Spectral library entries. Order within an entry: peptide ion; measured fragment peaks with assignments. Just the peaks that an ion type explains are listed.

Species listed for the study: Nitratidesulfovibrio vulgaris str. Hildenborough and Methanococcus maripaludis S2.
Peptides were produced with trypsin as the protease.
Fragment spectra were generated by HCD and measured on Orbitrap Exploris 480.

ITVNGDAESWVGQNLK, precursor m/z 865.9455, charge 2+
129.103 | 13 [y1-H2O]
130.087 | 4 [y1-NH3]
147.113 | 9 [y1]
172.072 | 6 [int. NG]
173.129 | 12 [int. TV-CO]
187.145 | 27 [a2]
197.129 | 38 [b2-H2O]
201.124 | 9 [int. TV]
214.120 | 10 [int. VN]
215.140 | 42 [b2]
260.198 | 7 [y2]
287.100 | 8 [int. NGD]
296.198 | 33 [b3-H2O]
300.130 | 4 [int. GQN]
315.169 | 8 [int. TVN]
357.216 | 5 [y3-NH3]
358.137 | 6 [int. NGDA]
374.242 | 19 [y3]
386.166 | 7 [int. VNGD]
413.216 | 3 [int. GQNL]
428.253 | 6 [b4]
485.274 | 7 [b5]
502.303 | 8 [y4]
542.297 | 7 [y5-NH3]
559.322 | 100 [y5]
583.276 | 7 [b6-NH3]
600.303 | 7 [b6]
653.335 | 3 [b7-H2O]
654.314 | 5 [b7-NH3]
658.391 | 49 [y6]
709.339 | 4 [y13++]
749.871 | 4 [y14-H2O++]
750.366 | 4 [y14-NH3++]
758.879 | 4 [y14++]
800.387 | 4 [b8]
844.472 | 35 [y7]
856.946 | 4 [precursor-H2O++]
857.432 | 5 [precursor-NH3++]
931.504 | 74 [y8]
1042.535 | 6 [y9-H2O]
1060.547 | 44 [y9]
1113.566 | 4 [y10-H2O]
1131.583 | 45 [y10]
1246.613 | 21 [y11]
1303.632 | 55 [y12]
1400.650 | 12 [y13-NH3]
1417.679 | 56 [y13]
1499.722 | 5 [y14-NH3]
1516.744 | 15 [y14]
Posterior probability: 99%

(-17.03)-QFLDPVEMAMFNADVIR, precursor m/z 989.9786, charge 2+
169.134 | 67 [int. PV-CO]
175.119 | 15 [y1]
185.092 | 3 [int. DP-CO]
197.129 | 22 [int. PV]
201.124 | 2 [int. LD-CO]
213.088 | 3 [int. DP]
229.119 | 12 [int. LD]
231.114 | 3 [a2]
288.204 | 11 [y2]
312.156 | 6 [int. DPV]
326.172 | 66 [int. LDP]
332.127 | 2 [int. EMA]
344.197 | 3 [a3]
372.192 | 14 [b3]
387.272 | 17 [y3]
457.213 | 15 [int. PVEM]
459.228 | 3 [a4]
487.219 | 34 [b4]
502.299 | 12 [y4]
528.249 | 14 [int. PVEMA]
556.278 | 3 [a5]
573.337 | 12 [y5]
584.273 | 33 [b5]
655.346 | 16 [a6]
659.291 | 4 [int. PVEMAM]
665.330 | 2 [b6-H2O]
670.356 | 2 [y6-NH3]
683.341 | 26 [b6]
687.380 | 36 [y6]
737.863 | 4 [y13-H2O++]
746.869 | 18 [y13++]
794.376 | 2 [b7-H2O]
812.384 | 23 [b7]
817.425 | 2 [y7-NH3]
834.449 | 60 [y7]
943.424 | 8 [b8]
948.461 | 2 [y8-NH3]
965.489 | 70 [y8]
1014.462 | 8 [b9]
1019.509 | 2 [y9-NH3]
1036.526 | 87 [y9]
1150.538 | 2 [y10-NH3]
1167.568 | 85 [y10]
1278.602 | 9 [y11-H2O]
1296.609 | 100 [y11]
1395.679 | 10 [y12]
1475.700 | 2 [y13-NH3]
1492.732 | 29 [y13]
Posterior probability: 99%